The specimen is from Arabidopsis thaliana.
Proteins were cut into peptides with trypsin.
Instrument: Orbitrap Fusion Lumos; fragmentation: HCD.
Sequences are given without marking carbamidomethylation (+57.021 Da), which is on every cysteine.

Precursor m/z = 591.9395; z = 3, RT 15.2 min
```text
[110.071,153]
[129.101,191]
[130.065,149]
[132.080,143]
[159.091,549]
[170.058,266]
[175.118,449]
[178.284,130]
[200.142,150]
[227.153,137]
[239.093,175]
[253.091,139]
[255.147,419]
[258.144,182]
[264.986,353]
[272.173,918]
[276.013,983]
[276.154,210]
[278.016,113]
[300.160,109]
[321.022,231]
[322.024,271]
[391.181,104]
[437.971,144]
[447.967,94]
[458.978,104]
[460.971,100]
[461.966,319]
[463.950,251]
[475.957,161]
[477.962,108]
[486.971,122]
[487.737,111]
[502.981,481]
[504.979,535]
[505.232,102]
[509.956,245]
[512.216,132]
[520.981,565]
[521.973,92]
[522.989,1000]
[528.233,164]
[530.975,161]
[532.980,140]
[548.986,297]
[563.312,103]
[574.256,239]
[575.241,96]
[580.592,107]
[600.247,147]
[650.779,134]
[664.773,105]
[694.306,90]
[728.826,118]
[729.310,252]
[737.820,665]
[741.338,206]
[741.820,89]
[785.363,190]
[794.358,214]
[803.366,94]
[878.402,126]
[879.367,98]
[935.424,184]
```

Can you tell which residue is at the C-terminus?
Lysine, i.e. K.

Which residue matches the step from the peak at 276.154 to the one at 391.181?
The spacing of 115.027 matches aspartate (D), whose residue mass is 115.027.

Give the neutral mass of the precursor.
1772.797 Da, calculated as (m/z − 1.00728) × 3.

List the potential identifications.
WLSSNNHGHGGVHDEK - 99%

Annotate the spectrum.
a2 272.17
y14^2 737.82
imm(W) 159.09
y14-NH3^2 729.31
b11^2 574.26
y15^2 794.36
y2 276.15
y7 741.34
y1-H2O 129.10
y15-H2O^2 785.36
y9 935.42
y2-H2O 258.14
y4 528.23
imm(H) 110.07
y2-NH3^2 130.07
y12^2 650.78
y8 878.40
y14-H2O^2 728.83
y3 391.18
b8-NH3 879.37
y13^2 694.31

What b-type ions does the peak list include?
b11.

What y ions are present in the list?
y2, y3, y4, y7, y8, y9, y12, y13, y14 and y15.

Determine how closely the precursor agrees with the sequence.
The mass error is -0.7 ppm, as the calculated m/z is 591.9399.

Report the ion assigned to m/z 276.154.
m/z 276.154 represents y2, namely the last 2 residues (EK), charge 1+.